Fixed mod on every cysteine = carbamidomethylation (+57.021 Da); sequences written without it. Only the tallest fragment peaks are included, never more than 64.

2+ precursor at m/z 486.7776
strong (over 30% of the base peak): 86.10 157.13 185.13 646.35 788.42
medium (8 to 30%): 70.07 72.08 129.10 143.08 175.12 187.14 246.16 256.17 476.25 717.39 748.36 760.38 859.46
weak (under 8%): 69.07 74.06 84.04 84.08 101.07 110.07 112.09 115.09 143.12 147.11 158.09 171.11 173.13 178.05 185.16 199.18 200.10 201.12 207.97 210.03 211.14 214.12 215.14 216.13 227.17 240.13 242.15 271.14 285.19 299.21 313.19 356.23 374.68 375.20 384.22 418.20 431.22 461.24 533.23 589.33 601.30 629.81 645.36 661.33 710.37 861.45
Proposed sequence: IAAAGLTEAR (confident, 99%)
Mods: none | Formula: C41H73N13O14 | Monoisotopic mass: 971.5400 Da | Mass error: +0.7 ppm | Bonds covered: 9 of 9 | Species: Amycolatopsis mediterranei | Neutral mass: 971.541 Da
Fragment ions: 74.06: imm T, 84.04: imm E-H2O, 86.10: imm L/I, 112.09: imm R-NH3, 115.09: int. AA-CO, 143.08: int. AA, 143.12: int. GL-CO, 157.13: a2, 158.09: y1-NH3, 171.11: int. GL, 175.12: y1, 185.13: b2, 187.14: int. LT-CO, 200.10: int. AAG, 214.12: int. AAA, 215.14: int. LT, 242.15: int. AGL, 246.16: y2, 256.17: b3, 271.14: int. AAAG, 313.19: int. AAGL, 356.23: a5, 375.20: y3, 384.22: b5, 476.25: y4, 589.33: y5, 646.35: y6, 717.39: y7, 788.42: y8, 859.46: y9

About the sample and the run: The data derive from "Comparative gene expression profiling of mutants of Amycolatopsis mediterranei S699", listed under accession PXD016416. organism=Amycolatopsis mediterranei S699. Sample conditions: material: cells. Protein digestion was performed with trypsin. Recorded on Q Exactive.